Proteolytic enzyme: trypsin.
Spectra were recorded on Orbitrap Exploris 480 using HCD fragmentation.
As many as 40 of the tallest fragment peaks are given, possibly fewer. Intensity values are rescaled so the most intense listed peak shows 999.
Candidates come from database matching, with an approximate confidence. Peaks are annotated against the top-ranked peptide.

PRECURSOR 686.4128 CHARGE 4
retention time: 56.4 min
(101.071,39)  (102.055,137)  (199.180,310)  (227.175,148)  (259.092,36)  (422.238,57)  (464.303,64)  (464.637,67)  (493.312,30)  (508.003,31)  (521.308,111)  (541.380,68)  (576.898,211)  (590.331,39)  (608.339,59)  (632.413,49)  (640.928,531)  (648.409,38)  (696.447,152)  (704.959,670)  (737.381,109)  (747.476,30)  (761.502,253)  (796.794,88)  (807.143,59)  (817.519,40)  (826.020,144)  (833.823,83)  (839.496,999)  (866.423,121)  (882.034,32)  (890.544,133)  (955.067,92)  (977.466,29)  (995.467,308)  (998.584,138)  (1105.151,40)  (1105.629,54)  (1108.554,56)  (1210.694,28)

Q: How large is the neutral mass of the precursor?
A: By the relation M = (m/z − 1.00728) × 4, M is 2741.622 Da.

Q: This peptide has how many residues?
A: A total of 24 residues.

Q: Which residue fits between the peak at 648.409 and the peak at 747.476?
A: Subtraction gives 99.067, which matches the residue mass of valine (V) (99.068).

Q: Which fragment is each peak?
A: y9^2+ = 541.380 | y10^2+ +A = 576.898 | y11^2+ +Q = 640.928 | y12^2+ +Q = 704.959 | y13^2+ +I = 761.502 | y13^3+ = 508.003 | y14^2+ +E = 826.020 | y15^2+ +E = 890.544 | y16^2+ +E = 955.067 | y17^2+ +S = 998.584 | y19^2+ +NV = 1105.151 | y21^3+ +PL = 807.143 | y22^3+ +P = 839.496 | b2 +LL = 227.175 | b6 = 648.409 | b7 +V = 747.476 | y11-17^2+ = 632.413 | y12-17^2+ = 696.447 | y14-17^2+ = 817.519 | y15-17^2+ = 882.034 | b20-18^2+ = 1105.629 | a2 = 199.180 | internal EE = 259.092 | internal PPLN = 422.238 | internal PPLNV = 521.308 | internal PPLNVS = 608.339 | imm. Q = 101.071 | imm. E = 102.055

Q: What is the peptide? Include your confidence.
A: LLPPLNVSEEEIQQALAIIRRVLK
Match confidence: 99%
Alternative assignments: none in contention

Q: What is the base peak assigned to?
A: The peak at m/z 839.496 comes from y22^3+, that is, the last 22 residues (PPLNVSEEEIQQALAIIRRVLK), charge 3+.

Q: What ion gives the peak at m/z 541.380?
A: Ion y9^2+ is the peak at m/z 541.380: the last 9 residues (LAIIRRVLK), charge 2+.

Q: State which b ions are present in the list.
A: b2, b6 and b7.